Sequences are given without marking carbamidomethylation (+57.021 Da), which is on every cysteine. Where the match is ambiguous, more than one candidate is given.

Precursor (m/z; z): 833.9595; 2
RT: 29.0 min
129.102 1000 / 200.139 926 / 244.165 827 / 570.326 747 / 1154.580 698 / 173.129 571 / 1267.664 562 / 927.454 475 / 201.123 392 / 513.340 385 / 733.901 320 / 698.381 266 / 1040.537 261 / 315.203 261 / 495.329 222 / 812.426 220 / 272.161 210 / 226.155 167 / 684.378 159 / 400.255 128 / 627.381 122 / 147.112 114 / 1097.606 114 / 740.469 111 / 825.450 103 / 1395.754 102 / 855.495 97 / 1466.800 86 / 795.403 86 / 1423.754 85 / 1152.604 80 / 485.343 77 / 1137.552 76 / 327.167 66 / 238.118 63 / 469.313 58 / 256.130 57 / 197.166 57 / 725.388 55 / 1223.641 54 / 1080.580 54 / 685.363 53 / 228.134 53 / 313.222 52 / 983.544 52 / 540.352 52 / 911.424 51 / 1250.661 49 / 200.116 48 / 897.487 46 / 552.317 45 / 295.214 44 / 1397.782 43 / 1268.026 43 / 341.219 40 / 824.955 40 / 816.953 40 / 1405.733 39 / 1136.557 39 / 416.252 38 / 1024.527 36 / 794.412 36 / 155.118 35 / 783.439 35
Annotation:
mz,ion
147.112,y1+
244.165,y2+
315.203,y3+
416.252,y4+
570.326,y6+
684.378,y7+
812.426,y8+
927.454,y9+
1040.537,y10+
1154.580,y11+
1267.664,y12+
1395.754,y13+
698.381,y13++
1466.800,y14+
733.901,y14++
783.439,y15++
201.123,b2+
272.161,b3+
400.255,b4+
513.340,b5+
627.381,b6+
740.469,b7+
855.495,b8+
983.544,b9+
1097.606,b10+
1423.754,b14+
129.102,y1-H2O+
226.155,y2-H2O+
552.317,y6-H2O+
794.412,y8-H2O+
795.403,y8-NH3+
1136.557,y11-H2O+
1137.552,y11-NH3+
725.388,y14-NH3++
495.329,b5-H2O+
1080.580,b10-NH3+
1405.733,b14-H2O+
173.129,a2+
485.343,a5+
824.955,precursor-H2O++
825.450,precursor-NH3++
200.139,AK internal
228.134,LN internal
238.118,PGT-H2O internal
256.130,PGT internal
313.222,AKL internal
327.167,PGTA internal
341.219,LNI internal
469.313,KLNI internal
Top candidate: TVAKLNIDQNPGTAPK
Match confidence: 99%
Monoisotopic mass: 1665.9050 Da | Mass error: -0.3 ppm | Explained intensity: 94% | Backbone bonds with an ion: 14 of 15 | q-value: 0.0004 | Observed mass: 1665.904 Da | Termini: one end was not made by the enzyme

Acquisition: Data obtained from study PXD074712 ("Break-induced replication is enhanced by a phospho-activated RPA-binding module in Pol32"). Species listed for the study: Escherichia coli and Saccharomyces cerevisiae. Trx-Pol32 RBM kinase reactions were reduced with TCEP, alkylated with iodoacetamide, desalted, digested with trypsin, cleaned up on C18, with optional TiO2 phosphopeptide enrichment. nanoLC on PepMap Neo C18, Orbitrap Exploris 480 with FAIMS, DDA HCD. Experimental condition: material: recombinant Trx-Pol32 RBM (aa 248-264) fusion protein expressed in E. coli; treatment: in vitro kinase reaction with TAP-tagged Cdc5. Digestion: trypsin. The spectra come from Orbitrap Exploris 480, and fragmentation was by HCD.